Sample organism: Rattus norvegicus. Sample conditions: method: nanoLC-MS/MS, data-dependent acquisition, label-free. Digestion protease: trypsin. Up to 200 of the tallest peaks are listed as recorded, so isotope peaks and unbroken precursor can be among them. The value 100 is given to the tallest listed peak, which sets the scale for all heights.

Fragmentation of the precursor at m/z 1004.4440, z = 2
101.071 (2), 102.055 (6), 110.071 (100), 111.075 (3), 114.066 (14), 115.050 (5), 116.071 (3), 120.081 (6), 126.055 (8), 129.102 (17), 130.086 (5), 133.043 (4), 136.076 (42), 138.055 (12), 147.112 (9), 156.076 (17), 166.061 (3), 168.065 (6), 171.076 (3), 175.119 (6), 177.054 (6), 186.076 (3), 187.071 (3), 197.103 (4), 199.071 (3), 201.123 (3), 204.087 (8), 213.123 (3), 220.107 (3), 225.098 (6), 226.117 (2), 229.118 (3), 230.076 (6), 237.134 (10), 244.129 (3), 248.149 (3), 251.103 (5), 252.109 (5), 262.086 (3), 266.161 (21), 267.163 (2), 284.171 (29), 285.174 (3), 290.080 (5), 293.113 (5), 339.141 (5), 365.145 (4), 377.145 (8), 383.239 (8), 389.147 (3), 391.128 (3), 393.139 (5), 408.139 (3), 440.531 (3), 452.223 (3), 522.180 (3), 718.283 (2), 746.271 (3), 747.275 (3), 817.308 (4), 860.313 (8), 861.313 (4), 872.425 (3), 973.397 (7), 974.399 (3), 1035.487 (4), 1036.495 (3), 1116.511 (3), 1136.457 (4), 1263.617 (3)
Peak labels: 147.112 (y1), 284.171 (y2), 383.239 (y3), 872.425 (y7), 1035.487 (y8), 115.050 (b1), 230.076 (b2), 393.139 (b3), 522.180 (b4), 746.271 (b6), 860.313 (b7), 973.397 (b8), 1136.457 (b9), 129.102 (y1-H2O), 130.086 (y1-NH3), 266.161 (y2-H2O), 365.145 (a3), 197.103 (internal SH-CO), 201.123 (internal EV-CO), 225.098 (internal SH), 229.118 (internal EV), 237.134 (internal VH), 252.109 (internal HN), 262.086 (internal TC[Carbamidomethyl]), 290.080 (internal C[Carbamidomethyl]E), 293.113 (internal YE), 339.141 (internal SHN), 389.147 (internal C[Carbamidomethyl]EV), 391.128 (internal TC[Carbamidomethyl]E), 408.139 (internal DYE), 452.223 (internal SHNL), 102.055 (E immonium), 110.071 (H immonium), 133.043 (C(cam) immonium), 136.076 (Y immonium), 111.075 (H immonium+i), 267.163 (y2-H2O+i), 285.174 (y2+i), 747.275 (b6+i), 861.313 (b7+i), 974.399 (b8+i), 1036.495 (y8+i)
Peptide candidates: {"[Carbamyl]-ADYESHNLYTC[Carbamidomethyl]EVVHK": "highly likely"}
Molecular formula: C86H126N24O30S | Calculated monoisotopic mass: 2006.8792 Da | Explained intensity: 72% | Bonds covered: 11 of 15 | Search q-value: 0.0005 | Neutral mass: 2006.873 Da | Order taken from the database: S5-H6, T10-V13